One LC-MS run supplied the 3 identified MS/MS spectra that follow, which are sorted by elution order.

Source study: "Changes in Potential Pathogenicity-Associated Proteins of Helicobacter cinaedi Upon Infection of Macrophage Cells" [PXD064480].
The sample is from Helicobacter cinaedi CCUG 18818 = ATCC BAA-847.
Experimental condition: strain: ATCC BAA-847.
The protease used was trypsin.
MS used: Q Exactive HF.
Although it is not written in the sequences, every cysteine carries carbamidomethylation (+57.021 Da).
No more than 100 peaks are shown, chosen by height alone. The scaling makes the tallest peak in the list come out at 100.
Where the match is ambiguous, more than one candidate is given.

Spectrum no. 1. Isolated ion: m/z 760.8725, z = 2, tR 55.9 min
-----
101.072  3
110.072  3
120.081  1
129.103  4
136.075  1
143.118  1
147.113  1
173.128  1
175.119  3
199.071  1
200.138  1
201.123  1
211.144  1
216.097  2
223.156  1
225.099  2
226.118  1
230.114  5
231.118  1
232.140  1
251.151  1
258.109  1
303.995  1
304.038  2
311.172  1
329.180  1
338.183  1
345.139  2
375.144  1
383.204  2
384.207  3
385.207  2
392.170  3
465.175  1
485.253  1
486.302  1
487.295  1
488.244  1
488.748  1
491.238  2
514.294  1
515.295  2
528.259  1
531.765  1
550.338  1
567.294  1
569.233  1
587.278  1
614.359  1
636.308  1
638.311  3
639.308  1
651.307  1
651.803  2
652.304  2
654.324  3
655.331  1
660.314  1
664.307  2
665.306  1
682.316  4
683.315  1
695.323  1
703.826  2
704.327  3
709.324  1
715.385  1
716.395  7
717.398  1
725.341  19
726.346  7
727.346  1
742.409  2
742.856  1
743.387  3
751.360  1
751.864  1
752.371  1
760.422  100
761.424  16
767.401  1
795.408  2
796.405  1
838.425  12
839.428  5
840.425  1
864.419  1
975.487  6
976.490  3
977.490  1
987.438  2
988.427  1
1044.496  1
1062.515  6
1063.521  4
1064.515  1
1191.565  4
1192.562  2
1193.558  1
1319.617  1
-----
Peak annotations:
101.072: imm. Q
110.072: imm. H
120.081: imm. F
173.128: a2
175.119: y1
201.123: b2
216.097: int(SQ)
223.156: int(HI-CO)
225.099: int(SH)
230.114: int(QE-CO)
231.118: int(QE-CO) 13C
232.140: y2
251.151: int(HI)
258.109: int(QE)
311.172: b3-H2O
329.180: b3
338.183: int(SHI)
345.139: int(SQE)
375.144: y3-NH3
392.170: y3
485.253: int(HISF)
488.244: y8++
488.748: y8++ 13C
491.238: y4
531.765: y9++
587.278: y10-H2O++
638.311: y5
651.307: y11-H2O++
651.803: y11-NH3++
652.304: y11-NH3++ 13C
654.324: a6
655.331: a6 13C
660.314: y11++
664.307: b6-H2O
665.306: b6-H2O 13C
682.316: b6
683.315: b6 13C
695.323: y12-NH3++
703.826: y12++
704.327: y12++ 13C
725.341: y6
726.346: y6 13C
727.346: y6 13C2
751.360: precursor-H2O++
751.864: precursor-NH3++
752.371: precursor-NH3++ 13C
767.401: a7
795.408: b7
796.405: b7 13C
838.425: y7
839.428: y7 13C
840.425: y7 13C2
864.419: b8-H2O
975.487: y8
976.490: y8 13C
977.490: y8 13C2
1044.496: y9-H2O
1062.515: y9
1063.521: y9 13C
1064.515: y9 13C2
1191.565: y10
1192.562: y10 13C
1193.558: y10 13C2
1319.617: y11
Peptide candidates: {"LSQESHISFVCGR isolated at M+1": "99%"}
Explained intensity: 48% | Residues whose order the peaks leave open: none

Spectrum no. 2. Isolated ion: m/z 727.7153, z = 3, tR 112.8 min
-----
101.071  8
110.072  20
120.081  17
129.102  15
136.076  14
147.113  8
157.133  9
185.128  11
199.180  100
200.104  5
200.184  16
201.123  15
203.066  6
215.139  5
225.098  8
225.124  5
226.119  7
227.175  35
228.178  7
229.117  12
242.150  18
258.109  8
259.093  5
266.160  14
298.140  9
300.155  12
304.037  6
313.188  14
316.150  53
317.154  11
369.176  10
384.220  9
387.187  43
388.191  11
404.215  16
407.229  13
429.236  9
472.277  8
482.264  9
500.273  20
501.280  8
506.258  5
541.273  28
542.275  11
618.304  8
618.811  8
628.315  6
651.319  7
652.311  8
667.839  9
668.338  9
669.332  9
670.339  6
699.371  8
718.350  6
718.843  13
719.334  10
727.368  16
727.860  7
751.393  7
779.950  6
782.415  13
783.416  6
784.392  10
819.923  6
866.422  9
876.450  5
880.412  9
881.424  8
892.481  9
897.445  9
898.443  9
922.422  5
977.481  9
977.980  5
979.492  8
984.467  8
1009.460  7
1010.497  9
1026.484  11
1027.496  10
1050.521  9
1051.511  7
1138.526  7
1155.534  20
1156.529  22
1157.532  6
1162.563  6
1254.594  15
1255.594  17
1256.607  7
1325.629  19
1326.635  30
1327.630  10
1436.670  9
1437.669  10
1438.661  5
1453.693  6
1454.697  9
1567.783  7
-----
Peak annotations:
101.071: imm. Q
110.072: imm. H
199.180: a2
200.184: a2 13C
227.175: b2
228.178: b2 13C
258.109: y2-H2O
259.093: y2-NH3
298.140: int(LSD-H2O)
300.155: int(DLA)
313.188: int(ALQ)
316.150: int(LSD)
317.154: int(LSD) 13C
387.187: y3-NH3
388.191: y3-NH3 13C
404.215: y3
429.236: b4
541.273: y4
542.275: y4 13C
651.319: y5-H2O
652.311: y5-NH3
669.332: y5
670.339: y5 13C
718.350: y12-H2O++
718.843: y12-NH3++
782.415: y6
783.416: y6 13C
880.412: y7-NH3
897.445: y7
898.443: y7 13C
1009.460: y8-NH3
1026.484: y8
1027.496: y8 13C
1155.534: y9
1156.529: y9 13C
1157.532: y9 13C2
1254.594: y10
1255.594: y10 13C
1256.607: y10 13C2
1325.629: y11
1326.635: y11 13C
1327.630: y11 13C2
1436.670: y12-NH3
1437.669: y12-NH3 13C
1438.661: y12-NH3 13C2
1453.693: y12
1454.697: y12 13C
Peptide candidates: {"ILSDLALQAVEEDIQHKQE isolated at M+2": "98%"}
Explained intensity: 60% | Residues whose order the peaks leave open: S3-D4, L5-L7, K17-E19

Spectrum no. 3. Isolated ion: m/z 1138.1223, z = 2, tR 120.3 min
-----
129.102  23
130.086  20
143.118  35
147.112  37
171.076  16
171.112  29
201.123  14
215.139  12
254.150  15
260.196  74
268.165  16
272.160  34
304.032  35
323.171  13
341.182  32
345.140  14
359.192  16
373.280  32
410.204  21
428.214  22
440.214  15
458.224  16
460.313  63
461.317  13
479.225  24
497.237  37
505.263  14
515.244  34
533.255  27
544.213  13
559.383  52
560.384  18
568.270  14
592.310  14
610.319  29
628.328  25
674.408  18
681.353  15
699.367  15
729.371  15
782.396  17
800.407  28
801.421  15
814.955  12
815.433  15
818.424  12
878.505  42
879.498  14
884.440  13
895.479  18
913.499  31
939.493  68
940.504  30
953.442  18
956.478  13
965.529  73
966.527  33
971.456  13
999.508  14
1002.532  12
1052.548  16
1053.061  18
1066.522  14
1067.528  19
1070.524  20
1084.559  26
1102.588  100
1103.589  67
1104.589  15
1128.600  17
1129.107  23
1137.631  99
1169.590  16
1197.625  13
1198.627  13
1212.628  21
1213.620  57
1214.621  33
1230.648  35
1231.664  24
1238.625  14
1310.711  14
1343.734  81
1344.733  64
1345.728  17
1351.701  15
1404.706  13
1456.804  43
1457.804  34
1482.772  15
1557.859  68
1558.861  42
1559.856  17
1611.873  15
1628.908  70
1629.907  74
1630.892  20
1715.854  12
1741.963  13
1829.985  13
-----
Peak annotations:
129.102: y1-H2O
130.086: y1-NH3
143.118: a2
147.112: y1
171.112: b2
201.123: int(SI)
215.139: int(IT)
254.150: b3-H2O
260.196: y2
272.160: b3
341.182: b4-H2O
359.192: b4
373.280: y3
428.214: b5-H2O
460.313: y4
461.317: y4 13C
505.263: a6
515.244: b6-H2O
533.255: b6
559.383: y5
560.384: y5 13C
628.328: b7-H2O
674.408: y6
699.367: b8-H2O
800.407: b9-H2O
814.955: y15++
818.424: b9
878.505: y8
913.499: b10-H2O
965.529: y9
966.527: y9 13C
999.508: b20-NH3++
1102.588: y10
1103.589: y10 13C
1104.589: y10 13C2
1128.600: precursor-H2O++
1129.107: precursor-H2O++ 13C
1212.628: y11-H2O
1213.620: y11-NH3
1214.621: y11-NH3 13C
1230.648: y11
1343.734: y12
1344.733: y12 13C
1345.728: y12 13C2
1456.804: y13
1457.804: y13 13C
1557.859: y14
1558.861: y14 13C
1559.856: y14 13C2
1611.873: y15-NH3
1628.908: y15
1629.907: y15 13C
1715.854: b17
1741.963: y16
Peptide candidates: {"GITSSSIATLLQHSGFDVSILK isolated at M+1": "99%"}
Explained intensity: 66% | Residues whose order the peaks leave open: G1-I2, G15-F16